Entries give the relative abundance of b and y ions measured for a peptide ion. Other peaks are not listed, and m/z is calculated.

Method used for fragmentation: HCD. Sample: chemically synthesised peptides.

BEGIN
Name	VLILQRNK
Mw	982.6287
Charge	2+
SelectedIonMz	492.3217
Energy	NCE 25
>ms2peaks
147.113; 6 y1
213.160; 86 b2
261.156; 4 y2
326.244; 29 b3
329.703; 8 y5²⁺
386.245; 100 y6²⁺
417.257; 10 y3
419.269; 1 b7²⁺
439.328; 5 b4
442.787; 58 y7²⁺
545.315; 38 y4
567.386; 1 b5
658.399; 77 y5
723.488; 4 b6
771.484; 90 y6
837.531; 5 b7
884.568; 6 y7
END

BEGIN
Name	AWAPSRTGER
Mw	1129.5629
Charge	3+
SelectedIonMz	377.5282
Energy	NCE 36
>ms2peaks
175.119; 52 y1
258.124; 29 b2
309.670; 2 y5²⁺
353.186; 9 y6²⁺
361.183; 10 y3
401.712; 60 y7²⁺
437.230; 100 y8²⁺
462.231; 27 y4
530.270; 11 y9²⁺
802.417; 2 y7
END

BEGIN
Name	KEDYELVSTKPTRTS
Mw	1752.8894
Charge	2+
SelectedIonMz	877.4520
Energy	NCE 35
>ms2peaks
258.145; 9 b2
363.199; 3 y3
373.172; 19 b3
439.241; 2 y8²⁺
464.246; 3 y4
488.775; 1 y9²⁺
536.235; 5 b4
545.317; 2 y10²⁺
561.299; 47 y5
609.838; 1 y11²⁺
665.278; 11 b5
689.394; 14 y6
691.370; 3 y12²⁺
696.356; 1 b12²⁺
748.883; 3 y13²⁺
774.407; 2 b13²⁺
778.362; 11 b6
790.442; 15 y7
813.404; 2 y14²⁺
824.931; 1 b14²⁺
877.474; 100 y8
964.462; 1 b8
976.542; 31 y9
1065.510; 1 b9
1089.626; 22 y10
1193.605; 1 b10
1218.669; 11 y11
1381.732; 4 y12
1496.759; 1 y13
END